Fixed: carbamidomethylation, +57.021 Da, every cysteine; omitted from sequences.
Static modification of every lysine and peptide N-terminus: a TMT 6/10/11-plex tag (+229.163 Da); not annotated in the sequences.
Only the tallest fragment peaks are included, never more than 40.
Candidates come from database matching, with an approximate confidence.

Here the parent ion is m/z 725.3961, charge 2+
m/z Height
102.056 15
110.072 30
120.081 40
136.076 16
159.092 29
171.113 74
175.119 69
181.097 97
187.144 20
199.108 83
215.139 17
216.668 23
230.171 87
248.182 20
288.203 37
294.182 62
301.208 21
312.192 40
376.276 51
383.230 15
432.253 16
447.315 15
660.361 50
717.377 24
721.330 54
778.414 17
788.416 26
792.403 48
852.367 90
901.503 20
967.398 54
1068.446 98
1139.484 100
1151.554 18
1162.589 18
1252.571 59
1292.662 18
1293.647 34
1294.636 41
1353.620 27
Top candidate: TLSMIEEEIR
Confidence: 90%
PTMs: only the fixed ones | Elemental formula: C59[13C]4H109N14[15N]O21S | Precursor mass error: +2.0 ppm | Matched intensity: 15% | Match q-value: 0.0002
Identified fragments: immonium E = 102.06, y1 = 175.12, cleaved tag = 230.17, y2 = 288.20, y6 = 788.42, b8 = 1162.59

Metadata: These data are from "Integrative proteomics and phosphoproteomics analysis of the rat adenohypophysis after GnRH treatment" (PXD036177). Material from Rattus norvegicus was analysed. Cleaved with trypsin. The measurements used Q Exactive HF as the mass spectrometer and HCD for fragmentation.